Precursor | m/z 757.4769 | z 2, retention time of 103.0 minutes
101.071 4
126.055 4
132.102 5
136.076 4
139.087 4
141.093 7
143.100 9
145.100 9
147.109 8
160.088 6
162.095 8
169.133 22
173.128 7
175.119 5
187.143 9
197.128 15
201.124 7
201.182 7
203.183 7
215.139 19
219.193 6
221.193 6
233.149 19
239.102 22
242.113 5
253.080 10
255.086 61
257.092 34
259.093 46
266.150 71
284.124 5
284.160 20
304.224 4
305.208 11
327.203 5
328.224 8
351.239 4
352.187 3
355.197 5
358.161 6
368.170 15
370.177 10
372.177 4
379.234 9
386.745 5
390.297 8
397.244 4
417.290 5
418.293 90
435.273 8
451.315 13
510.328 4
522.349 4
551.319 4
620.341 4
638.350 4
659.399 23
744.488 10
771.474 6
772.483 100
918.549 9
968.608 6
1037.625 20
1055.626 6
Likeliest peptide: [+304.2054]-LPSGLPVSLLTL, near certain
Modified residues: an iTRAQ 8-plex tag on the N-terminus
Monoisotopic mass: 1512.9434 Da
Error: -2.7 ppm
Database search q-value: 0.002
Observed mass: 1512.939 Da
Specificity: one end was not made by the enzyme
Peak assignments:
ion	m/z
y1	132.102
y2	233.149
b1	418.293
b4	659.399
b5	772.483
b7	968.608
b8	1055.626
y2-H2O	215.139
y3-H2O	328.224
b8-H2O	1037.625
a1	390.297
a5	744.488
int PSG	242.113
int PVS-H2O	266.150
int PVS	284.160
int PSGL	355.197
int LPVS	397.244
int PVSLL	510.328
int PSGLPV	551.319
cleaved tag	305.208

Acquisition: Organism(s): Homo sapiens. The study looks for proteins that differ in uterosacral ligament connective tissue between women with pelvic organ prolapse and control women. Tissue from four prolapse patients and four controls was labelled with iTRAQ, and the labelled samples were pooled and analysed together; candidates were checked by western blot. The proteins were cleaved with trypsin. Run on Q Exactive.